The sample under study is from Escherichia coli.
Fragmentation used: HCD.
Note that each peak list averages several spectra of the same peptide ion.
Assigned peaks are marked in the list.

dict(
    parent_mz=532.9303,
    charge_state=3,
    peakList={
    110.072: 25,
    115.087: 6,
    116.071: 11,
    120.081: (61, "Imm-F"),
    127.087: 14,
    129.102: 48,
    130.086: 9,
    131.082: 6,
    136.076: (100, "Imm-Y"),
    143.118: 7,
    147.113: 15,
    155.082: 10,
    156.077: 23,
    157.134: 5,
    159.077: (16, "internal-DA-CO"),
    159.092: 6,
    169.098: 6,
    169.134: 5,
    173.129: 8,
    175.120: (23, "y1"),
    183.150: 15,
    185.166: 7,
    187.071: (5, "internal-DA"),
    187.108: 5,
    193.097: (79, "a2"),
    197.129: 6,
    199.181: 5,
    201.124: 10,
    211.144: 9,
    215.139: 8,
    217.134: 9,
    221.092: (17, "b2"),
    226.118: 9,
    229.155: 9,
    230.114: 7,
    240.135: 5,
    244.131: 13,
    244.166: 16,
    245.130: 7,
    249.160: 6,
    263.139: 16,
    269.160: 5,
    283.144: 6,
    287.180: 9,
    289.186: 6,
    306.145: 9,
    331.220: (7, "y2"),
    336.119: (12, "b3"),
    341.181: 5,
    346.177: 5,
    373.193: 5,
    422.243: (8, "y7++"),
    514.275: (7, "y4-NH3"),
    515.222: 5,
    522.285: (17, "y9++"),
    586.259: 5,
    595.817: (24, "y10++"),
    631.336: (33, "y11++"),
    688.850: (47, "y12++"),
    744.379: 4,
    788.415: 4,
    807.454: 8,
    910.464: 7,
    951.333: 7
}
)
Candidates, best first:
  GYDAFAEQALAERR [99%]
Chemical formula: C69H105N21O23
Share of listed intensity explained: 50%
Bond coverage: 7 of 13
Order not shown by the fragments: G1-Y2, A6-E7, Q8-E12